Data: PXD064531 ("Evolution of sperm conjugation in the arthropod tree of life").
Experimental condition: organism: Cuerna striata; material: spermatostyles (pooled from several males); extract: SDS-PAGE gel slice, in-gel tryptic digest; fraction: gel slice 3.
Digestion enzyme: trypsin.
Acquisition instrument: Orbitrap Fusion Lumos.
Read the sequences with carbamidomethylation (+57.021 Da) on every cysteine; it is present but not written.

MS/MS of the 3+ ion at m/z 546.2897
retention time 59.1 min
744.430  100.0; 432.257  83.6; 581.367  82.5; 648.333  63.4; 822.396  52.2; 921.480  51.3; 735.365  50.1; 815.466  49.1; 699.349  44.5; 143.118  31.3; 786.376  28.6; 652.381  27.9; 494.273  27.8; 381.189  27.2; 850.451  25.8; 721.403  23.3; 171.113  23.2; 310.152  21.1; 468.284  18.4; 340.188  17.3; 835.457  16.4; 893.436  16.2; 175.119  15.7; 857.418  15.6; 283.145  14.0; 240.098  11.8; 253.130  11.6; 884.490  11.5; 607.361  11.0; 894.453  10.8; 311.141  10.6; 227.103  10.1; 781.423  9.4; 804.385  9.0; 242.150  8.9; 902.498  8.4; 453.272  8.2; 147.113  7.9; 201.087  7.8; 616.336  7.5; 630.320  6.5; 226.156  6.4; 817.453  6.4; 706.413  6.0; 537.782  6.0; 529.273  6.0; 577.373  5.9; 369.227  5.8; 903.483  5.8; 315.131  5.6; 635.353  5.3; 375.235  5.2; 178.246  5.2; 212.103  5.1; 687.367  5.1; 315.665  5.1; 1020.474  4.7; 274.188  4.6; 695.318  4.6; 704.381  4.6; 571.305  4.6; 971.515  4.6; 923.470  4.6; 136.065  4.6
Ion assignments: 175.12 is y(1); 274.19 is y(2); 375.24 is y(3); 432.26 is y(4); 648.33 is y(6); 735.37 is y(7); 822.40 is y(8); 893.44 is y(9); 226.16 is b(2); 468.28 is b(4); 581.37 is b(5); 744.43 is b(6); 815.47 is b(7); 902.50 is b(8); 529.27 is y(5)-H2O; 630.32 is y(6)-H2O; 315.67 is y(6)-H2O++; 804.39 is y(8)-H2O; 884.49 is b(8)-H2O; 971.52 is b(9)-H2O; 227.10 is internal PE; 340.19 is internal PEL; 453.27 is internal PELL; 616.34 is internal PELLY
Possible sequences:
1. KPELLYASSTDGTVR, high, 99%
Modified residues: none; Molecular formula: C71H117N19O25; Precursor error: +0.3 ppm; Cleavages seen: 11 of 14; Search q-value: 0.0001; Measured neutral mass: 1635.847 Da; Order not fixed by the main ion series: K1-P2, E3-L4, T10-D11